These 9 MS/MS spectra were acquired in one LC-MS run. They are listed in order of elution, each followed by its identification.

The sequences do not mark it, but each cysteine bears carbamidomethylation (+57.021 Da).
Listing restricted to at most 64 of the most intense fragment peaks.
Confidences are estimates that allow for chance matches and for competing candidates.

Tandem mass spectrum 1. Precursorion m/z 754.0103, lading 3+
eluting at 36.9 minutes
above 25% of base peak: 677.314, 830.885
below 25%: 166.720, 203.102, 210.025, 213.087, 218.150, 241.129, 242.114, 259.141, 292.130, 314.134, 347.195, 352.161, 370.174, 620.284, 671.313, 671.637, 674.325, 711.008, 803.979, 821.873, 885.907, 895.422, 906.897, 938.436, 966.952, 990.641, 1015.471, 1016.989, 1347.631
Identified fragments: 218.150 = y_2, 347.195 = y_3, 1347.631 = y_12, 674.325 = y_12++, 830.885 = y_15++, 938.436 = y_17++, 966.952 = y_18++, 1015.471 = y_19++, 677.314 = y_19+++, 821.873 = y_15-H2O++, 885.907 = y_16-H2O++, 213.087 = b_2-H2O, 203.102 = a_2, 242.114 = internal PGS, 314.134 = internal PSE, 370.174 = internal PGSQ
Peptide candidates:
#1 ETPGSQPSEPCSGVSRQEEAK 0.90
Intensity explained: 85% | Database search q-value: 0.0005 | From protein: Microtubule-associated protein 4 (Map4, P27546)

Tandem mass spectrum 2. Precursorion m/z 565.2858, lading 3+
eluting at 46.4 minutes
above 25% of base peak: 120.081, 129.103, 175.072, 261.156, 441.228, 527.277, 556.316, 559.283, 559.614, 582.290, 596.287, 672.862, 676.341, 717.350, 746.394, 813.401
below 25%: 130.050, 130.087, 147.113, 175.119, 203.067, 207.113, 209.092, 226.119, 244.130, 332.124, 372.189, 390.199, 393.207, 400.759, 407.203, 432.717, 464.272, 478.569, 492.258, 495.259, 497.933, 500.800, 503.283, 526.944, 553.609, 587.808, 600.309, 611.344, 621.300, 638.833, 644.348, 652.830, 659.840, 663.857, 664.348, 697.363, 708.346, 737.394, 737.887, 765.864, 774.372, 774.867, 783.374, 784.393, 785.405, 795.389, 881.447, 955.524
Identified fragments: 147.113 = y_1, 261.156 = y_2, 390.199 = y_3, 503.283 = y_4, 697.363 = y_6, 784.393 = y_7, 881.447 = y_8, 441.228 = y_8++, 587.808 = y_10++, 644.348 = y_11++, 672.862 = y_12++, 746.394 = y_13++, 497.933 = y_13+++, 526.944 = y_14+++, 203.067 = b_2, 676.341 = b_6, 813.401 = b_7, 407.203 = b_7++, 596.287 = b_11++, 652.830 = b_12++, 717.350 = b_13++, 774.372 = b_14++, 129.103 = y_1-H2O, 130.087 = y_1-NH3, 244.130 = y_2-NH3, 372.189 = y_3-H2O, 432.717 = y_8-NH3++, 663.857 = y_12-H2O++, 664.348 = y_12-NH3++, 737.394 = y_13-H2O++, 737.887 = y_13-NH3++, 332.124 = b_3-H2O, 795.389 = b_7-H2O, 708.346 = b_13-H2O++, 765.864 = b_14-NH3++, 175.072 = a_2, 785.405 = a_7, 559.283 = precursor-H2O+++, 559.614 = precursor-NH3+++, 464.272 = internal GIRH, 492.258 = internal PSGHL, 621.300 = internal PSGHLE, 120.081 = immonium F, 527.277 = y_14+++ isotope, 774.867 = b_14++ isotope
Peptide candidates:
#1 DSFGIRHPSGHLENK 0.99
Intensity explained: 81% | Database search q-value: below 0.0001 | From protein: Alpha-aminoadipic semialdehyde synthase, mitochondrial (Aass, Q99K67)

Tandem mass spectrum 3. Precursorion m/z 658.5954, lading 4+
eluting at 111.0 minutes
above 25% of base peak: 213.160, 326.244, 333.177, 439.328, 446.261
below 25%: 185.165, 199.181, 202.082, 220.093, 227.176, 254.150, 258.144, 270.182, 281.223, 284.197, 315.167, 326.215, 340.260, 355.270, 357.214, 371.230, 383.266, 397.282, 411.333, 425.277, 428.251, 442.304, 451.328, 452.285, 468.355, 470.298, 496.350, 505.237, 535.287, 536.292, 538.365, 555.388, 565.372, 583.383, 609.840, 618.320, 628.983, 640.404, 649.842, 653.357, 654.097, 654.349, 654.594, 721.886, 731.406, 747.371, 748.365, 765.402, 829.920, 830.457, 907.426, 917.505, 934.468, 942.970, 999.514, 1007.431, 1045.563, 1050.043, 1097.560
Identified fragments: 446.261 = y_7++, 609.840 = y_11++, 653.357 = y_12++, 721.886 = y_13++, 765.402 = y_14++, 829.920 = y_15++, 942.970 = y_17++, 628.983 = y_17+++, 999.514 = y_18++, 1050.043 = y_19++, 654.097 = precursor-H2O++++
Peptide candidates:
#1 KFGSLTLPEESHSAQGASVVFQRR 0.90
Intensity explained: 13% | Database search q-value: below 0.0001 | From protein: Regulator of microtubule dynamics protein 2 (Rmdn2, Q8BSE0)

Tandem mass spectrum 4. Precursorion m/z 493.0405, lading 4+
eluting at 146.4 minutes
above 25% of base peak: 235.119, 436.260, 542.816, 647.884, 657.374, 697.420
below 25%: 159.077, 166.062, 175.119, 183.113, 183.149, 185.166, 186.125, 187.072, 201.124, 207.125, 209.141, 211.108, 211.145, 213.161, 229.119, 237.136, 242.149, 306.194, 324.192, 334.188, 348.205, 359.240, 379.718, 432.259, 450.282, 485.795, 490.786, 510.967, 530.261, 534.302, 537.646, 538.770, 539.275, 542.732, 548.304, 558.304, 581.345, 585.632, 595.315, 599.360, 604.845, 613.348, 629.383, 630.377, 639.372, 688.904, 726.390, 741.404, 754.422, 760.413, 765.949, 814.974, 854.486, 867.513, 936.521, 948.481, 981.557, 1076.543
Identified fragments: 175.119 = y_1, 359.240 = y_3, 379.718 = y_6++, 436.260 = y_7++, 485.795 = y_8++, 542.816 = y_9++, 599.360 = y_10++, 647.884 = y_11++, 432.259 = y_11+++, 697.420 = y_12++, 765.949 = y_13++, 510.967 = y_13+++, 229.119 = b_2, 613.348 = y_5-NH3, 741.404 = y_6-NH3, 854.486 = y_7-NH3, 534.302 = y_9-NH3++, 639.372 = y_11-NH3++, 688.904 = y_12-NH3++, 211.108 = b_2-H2O, 558.304 = b_5-H2O, 657.374 = b_6-H2O, 754.422 = b_7-H2O, 867.513 = b_8-H2O, 981.557 = b_9-H2O, 201.124 = a_2, 183.149 = internal LP-CO, 185.166 = internal VL-CO, 207.125 = internal PH-CO, 209.141 = internal HV-CO, 211.145 = internal LP, 213.161 = internal VL, 235.119 = internal PH, 237.136 = internal HV, 242.149 = internal IQ, 334.188 = internal PHV, 348.205 = internal LPH
Peptide candidates:
#1 EVLPHVPLNVIQRDLAR 0.99
Intensity explained: 81% | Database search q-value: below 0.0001 | From protein: Lipid droplet-regulating VLDL assembly factor AUP1 (Aup1, P70295)
Probably co-isolated: DAVLQGMFYFRK (3+, m/z 492.26): 187.072 = b_2, 450.282 = y_3, 760.413 = y_5, 948.481 = y_7, 1076.543 = y_8

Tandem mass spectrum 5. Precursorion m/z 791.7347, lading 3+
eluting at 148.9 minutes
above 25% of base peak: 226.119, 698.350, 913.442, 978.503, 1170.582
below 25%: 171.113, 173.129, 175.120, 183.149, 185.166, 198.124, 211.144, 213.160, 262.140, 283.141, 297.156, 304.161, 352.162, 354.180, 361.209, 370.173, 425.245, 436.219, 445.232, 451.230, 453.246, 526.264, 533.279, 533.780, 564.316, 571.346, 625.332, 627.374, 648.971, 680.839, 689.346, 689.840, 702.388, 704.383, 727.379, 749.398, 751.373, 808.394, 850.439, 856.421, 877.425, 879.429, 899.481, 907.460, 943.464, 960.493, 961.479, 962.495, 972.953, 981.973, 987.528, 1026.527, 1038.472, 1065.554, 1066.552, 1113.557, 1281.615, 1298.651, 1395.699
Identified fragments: 175.120 = y_1, 304.161 = y_2, 451.230 = y_3, 226.119 = y_3++, 564.316 = y_4, 727.379 = y_5, 856.421 = y_6, 913.442 = y_7, 1026.527 = y_8, 1113.557 = y_9, 1170.582 = y_10, 1298.651 = y_11, 1395.699 = y_12, 698.350 = y_12++, 171.113 = b_2, 453.246 = b_5, 749.398 = b_8, 850.439 = b_9, 907.460 = b_10, 978.503 = b_11, 1281.615 = y_11-NH3, 689.346 = y_12-H2O++, 689.840 = y_12-NH3++, 436.219 = b_5-NH3, 960.493 = b_11-H2O, 961.479 = b_11-NH3, 283.141 = internal GPQ, 297.156 = internal QPA, 354.180 = internal AGPQ, 370.173 = internal PQGS, 526.264 = internal PAQTGA
Peptide candidates:
#1 VAGPQPAQTGAPQGSLGEYLFER 0.99
Intensity explained: 71% | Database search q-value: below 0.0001

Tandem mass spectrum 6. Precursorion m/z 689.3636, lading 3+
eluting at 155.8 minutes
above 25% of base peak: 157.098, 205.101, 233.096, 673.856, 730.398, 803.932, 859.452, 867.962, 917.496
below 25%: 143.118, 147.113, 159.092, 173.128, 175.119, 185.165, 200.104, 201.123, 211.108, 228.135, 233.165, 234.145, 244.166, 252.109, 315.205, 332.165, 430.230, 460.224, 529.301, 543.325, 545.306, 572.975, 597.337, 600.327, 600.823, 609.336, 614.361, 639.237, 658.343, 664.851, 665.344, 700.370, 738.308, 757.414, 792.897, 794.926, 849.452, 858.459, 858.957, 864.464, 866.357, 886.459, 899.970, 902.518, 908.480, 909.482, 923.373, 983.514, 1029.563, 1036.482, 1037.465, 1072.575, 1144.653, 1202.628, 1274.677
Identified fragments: 175.119 = y_1, 545.306 = y_10++, 609.336 = y_11++, 673.856 = y_12++, 730.398 = y_13++, 803.932 = y_14++, 867.962 = y_15++, 917.496 = y_16++, 233.096 = b_2, 332.165 = b_3, 460.224 = b_4, 1072.575 = y_10-NH3, 600.327 = y_11-H2O++, 600.823 = y_11-NH3++, 664.851 = y_12-H2O++, 665.344 = y_12-NH3++, 794.926 = y_14-H2O++, 858.957 = y_15-H2O++, 859.452 = y_15-NH3++, 205.101 = a_2, 173.128 = internal LS-CO, 201.123 = internal LS, 228.135 = internal VQ
Peptide candidates:
#1 TMVQFLEQGETTLSVARR 0.90
Intensity explained: 70% | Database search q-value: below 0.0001 | From protein: Oxaloacetate tautomerase Fahd2a, mitochondrial (Fahd2a, Q3TC72)

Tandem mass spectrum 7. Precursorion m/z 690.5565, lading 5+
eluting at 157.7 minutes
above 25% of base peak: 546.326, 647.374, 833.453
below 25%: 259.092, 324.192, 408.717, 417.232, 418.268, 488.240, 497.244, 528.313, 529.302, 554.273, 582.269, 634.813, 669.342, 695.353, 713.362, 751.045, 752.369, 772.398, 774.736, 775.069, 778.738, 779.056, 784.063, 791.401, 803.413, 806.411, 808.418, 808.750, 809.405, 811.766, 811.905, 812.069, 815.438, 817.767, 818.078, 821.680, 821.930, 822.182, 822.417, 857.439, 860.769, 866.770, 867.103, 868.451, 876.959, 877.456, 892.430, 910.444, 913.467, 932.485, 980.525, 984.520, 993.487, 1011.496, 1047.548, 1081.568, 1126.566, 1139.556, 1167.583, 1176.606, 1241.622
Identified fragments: 418.268 = y_4, 546.326 = y_5, 647.374 = y_6, 324.192 = y_6++, 833.453 = y_7, 417.232 = y_7++, 980.525 = y_8, 1081.568 = y_9, 713.362 = b_6, 877.456 = b_16++, 528.313 = y_5-H2O, 529.302 = y_5-NH3, 815.438 = y_7-H2O, 408.717 = y_7-NH3++, 582.269 = b_5-H2O, 695.353 = b_6-H2O, 752.369 = b_7-H2O, 809.405 = b_8-H2O, 910.444 = b_9-H2O, 1011.496 = b_10-H2O, 1139.556 = b_11-H2O, 811.905 = b_15-H2O++, 868.451 = b_16-H2O++, 1126.566 = b_20-NH3++, 259.092 = internal EE
Peptide candidates:
#1 EGYLHIGGTTQQAQRLKEEEVTFWTQSLAK 0.90
Intensity explained: 57% | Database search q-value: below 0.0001 | From protein: Carboxylesterase 1F (Ces1f, Q91WU0)

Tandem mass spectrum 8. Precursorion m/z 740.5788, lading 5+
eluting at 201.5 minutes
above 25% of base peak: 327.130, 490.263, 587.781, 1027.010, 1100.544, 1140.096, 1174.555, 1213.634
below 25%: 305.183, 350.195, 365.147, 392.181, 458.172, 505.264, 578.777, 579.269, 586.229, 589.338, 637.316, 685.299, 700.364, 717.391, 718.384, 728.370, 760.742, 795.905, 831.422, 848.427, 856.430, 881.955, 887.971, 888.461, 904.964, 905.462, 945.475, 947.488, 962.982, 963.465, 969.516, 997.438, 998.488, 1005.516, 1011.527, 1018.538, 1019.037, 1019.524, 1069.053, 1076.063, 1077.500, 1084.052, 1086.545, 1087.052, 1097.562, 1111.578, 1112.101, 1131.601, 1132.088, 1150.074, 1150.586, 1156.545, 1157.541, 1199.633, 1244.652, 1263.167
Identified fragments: 305.183 = y_3, 490.263 = y_5, 589.338 = y_6, 717.391 = y_7, 848.427 = y_8, 963.465 = y_9, 1077.500 = y_10, 1174.555 = y_11, 587.781 = y_11++, 637.316 = y_12++, 505.264 = b_4, 1018.538 = b_20++, 1076.063 = b_21++, 1111.578 = b_22++, 1140.096 = b_23++, 1213.634 = b_24++, 1263.167 = b_25++, 700.364 = y_7-NH3, 350.195 = y_7-H2O++, 1156.545 = y_11-H2O, 1157.541 = y_11-NH3, 578.777 = y_11-H2O++, 579.269 = y_11-NH3++, 327.130 = internal PND, 392.181 = internal LYD, 458.172 = internal PNDM, 586.229 = internal PNDMQ, 685.299 = internal PNDMQV, 1019.037 = b_20++ isotope
Peptide candidates:
#1 LLYDLADQLHAAVGASRAAVDAGFVPNDMQVGQTGK 0.90
Intensity explained: 69% | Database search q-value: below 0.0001 | From protein: Electron transfer flavoprotein subunit alpha, mitochondrial (Etfa, Q99LC5)

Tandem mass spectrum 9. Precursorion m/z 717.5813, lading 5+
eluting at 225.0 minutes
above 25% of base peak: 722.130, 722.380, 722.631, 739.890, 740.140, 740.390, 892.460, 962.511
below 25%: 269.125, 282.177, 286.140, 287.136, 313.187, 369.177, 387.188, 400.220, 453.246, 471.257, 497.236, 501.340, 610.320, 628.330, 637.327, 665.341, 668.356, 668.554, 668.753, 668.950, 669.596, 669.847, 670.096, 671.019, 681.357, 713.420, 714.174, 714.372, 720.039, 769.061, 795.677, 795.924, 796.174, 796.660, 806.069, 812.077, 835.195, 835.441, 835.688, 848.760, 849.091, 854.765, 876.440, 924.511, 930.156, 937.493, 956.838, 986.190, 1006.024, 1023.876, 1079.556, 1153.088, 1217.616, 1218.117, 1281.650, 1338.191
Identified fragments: 501.340 = y_4, 713.420 = y_6, 924.511 = y_8, 937.493 = y_16++, 1006.024 = y_17++, 671.019 = y_17+++, 1079.556 = y_18++, 720.039 = y_18+++, 1153.088 = y_19++, 769.061 = y_19+++, 1217.616 = y_20++, 812.077 = y_20+++, 1281.650 = y_21++, 854.765 = y_21+++, 1338.191 = y_22++, 892.460 = y_22+++, 930.156 = y_23+++, 962.511 = y_24+++, 986.190 = y_25+++, 1023.876 = y_26+++, 286.140 = b_3, 387.188 = b_4, 628.330 = b_6, 369.177 = b_4-H2O, 497.236 = b_5-H2O, 610.320 = b_6-H2O, 681.357 = b_7-H2O, 714.174 = precursor-NH3^5, 269.125 = internal GTQ-H2O, 287.136 = internal GTQ, 313.187 = internal QLA, 400.220 = internal LGTQ, 714.372 = precursor-NH3^5 isotope, 1218.117 = y_20++ isotope
Peptide candidates:
#1 DLGTQLAPIIQEFFHSEQYRTGKPNPDQLLK 0.90
Intensity explained: 41% | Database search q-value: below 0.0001 | From protein: 3-hydroxyanthranilate 3,4-dioxygenase (Haao, Q78JT3)

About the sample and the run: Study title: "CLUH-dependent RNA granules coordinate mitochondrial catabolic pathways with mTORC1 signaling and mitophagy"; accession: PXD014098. The sample comes from Mus musculus. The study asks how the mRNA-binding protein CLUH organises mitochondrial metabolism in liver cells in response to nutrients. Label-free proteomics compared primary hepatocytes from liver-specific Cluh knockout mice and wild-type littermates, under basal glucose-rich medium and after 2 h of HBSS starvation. Conditions of this sample: material: primary hepatocytes; genotype: liver-specific Cluh knockout. Proteolytic enzyme: trypsin. Instrument: Q Exactive; fragmentation: HCD.